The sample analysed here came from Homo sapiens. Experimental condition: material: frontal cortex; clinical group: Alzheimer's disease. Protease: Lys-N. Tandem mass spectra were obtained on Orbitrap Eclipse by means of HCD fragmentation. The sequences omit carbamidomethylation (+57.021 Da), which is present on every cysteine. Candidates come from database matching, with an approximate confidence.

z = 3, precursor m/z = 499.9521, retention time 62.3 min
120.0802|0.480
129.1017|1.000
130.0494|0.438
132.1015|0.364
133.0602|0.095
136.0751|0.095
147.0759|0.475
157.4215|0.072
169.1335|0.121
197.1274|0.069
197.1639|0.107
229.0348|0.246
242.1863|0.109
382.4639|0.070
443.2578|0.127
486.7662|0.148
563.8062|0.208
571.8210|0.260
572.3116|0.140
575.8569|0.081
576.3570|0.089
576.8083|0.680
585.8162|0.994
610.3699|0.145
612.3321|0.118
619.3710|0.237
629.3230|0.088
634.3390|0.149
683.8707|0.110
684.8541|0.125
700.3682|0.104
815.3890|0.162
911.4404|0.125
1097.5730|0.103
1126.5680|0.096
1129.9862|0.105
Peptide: KIGGVTERMPTPVI [probable, 90%]
Chemical formula: C66H116N18O19S | Precursor mass error: -2.7 ppm | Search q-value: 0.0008
Labelled peaks:
120.0802|0.480 "none"
129.1017|1.000 "none"
130.0494|0.438 "none"
132.1015|0.364 "y1"
133.0602|0.095 "none"
136.0751|0.095 "none"
147.0759|0.475 "none"
157.4215|0.072 "none"
169.1335|0.121 "none"
197.1274|0.069 "none"
197.1639|0.107 "none"
229.0348|0.246 "none"
242.1863|0.109 "b2"
382.4639|0.070 "none"
443.2578|0.127 "none"
486.7662|0.148 "b9^2+"
563.8062|0.208 "none"
571.8210|0.260 "y10^2+"
572.3116|0.140 "none"
575.8569|0.081 "none"
576.3570|0.089 "none"
576.8083|0.680 "b11-18^2+"
585.8162|0.994 "b11^2+"
610.3699|0.145 "none"
612.3321|0.118 "none"
619.3710|0.237 "none"
629.3230|0.088 "none"
634.3390|0.149 "b12^2+"
683.8707|0.110 "b13^2+"
684.8541|0.125 "none"
700.3682|0.104 "none"
815.3890|0.162 "none"
911.4404|0.125 "none"
1097.5730|0.103 "none"
1126.5680|0.096 "none"
1129.9862|0.105 "none"